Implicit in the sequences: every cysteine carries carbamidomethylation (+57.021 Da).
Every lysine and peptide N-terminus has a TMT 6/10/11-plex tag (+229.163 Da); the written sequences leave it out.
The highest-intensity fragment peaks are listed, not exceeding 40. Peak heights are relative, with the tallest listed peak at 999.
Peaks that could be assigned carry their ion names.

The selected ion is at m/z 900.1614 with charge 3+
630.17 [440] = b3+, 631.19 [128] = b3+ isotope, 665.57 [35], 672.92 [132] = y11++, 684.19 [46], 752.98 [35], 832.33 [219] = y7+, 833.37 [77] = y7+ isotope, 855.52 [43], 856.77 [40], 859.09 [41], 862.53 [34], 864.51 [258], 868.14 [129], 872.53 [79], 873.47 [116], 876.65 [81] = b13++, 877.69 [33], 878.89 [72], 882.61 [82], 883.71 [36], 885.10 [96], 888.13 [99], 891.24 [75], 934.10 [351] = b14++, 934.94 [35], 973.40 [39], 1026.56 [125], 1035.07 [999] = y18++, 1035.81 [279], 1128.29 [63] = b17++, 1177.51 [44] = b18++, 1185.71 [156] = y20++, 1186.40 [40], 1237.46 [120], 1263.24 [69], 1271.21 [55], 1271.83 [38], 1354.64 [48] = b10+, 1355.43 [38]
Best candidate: VWDPNSPLTDRQIDQFLVVAR
P(correct): 0.90
Runners-up: none
PTMs: only the fixed ones
Chemical formula: C119[13C]4H193N32[15N]O35
Monoisotopic mass: 2697.4441 Da
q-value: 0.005
From protein: Metastasis-associated protein MTA3 (MTA3, Q9BTC8)
Measured neutral mass: 2697.462 Da
Stretches of unproven order: W2-D3, P4-D10, R11-I13, Q15-L17, V19-R21

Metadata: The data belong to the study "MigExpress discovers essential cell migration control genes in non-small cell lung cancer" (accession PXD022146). The sample derives from Homo sapiens. Experimental condition: material: cultured cells (cell lysate); medium: RPMI with 10% FBS. Digestion enzyme: trypsin. Note that the data were acquired on Orbitrap Fusion Lumos with CID fragmentation. Expect fragment mass errors of up to 0.5 m/z.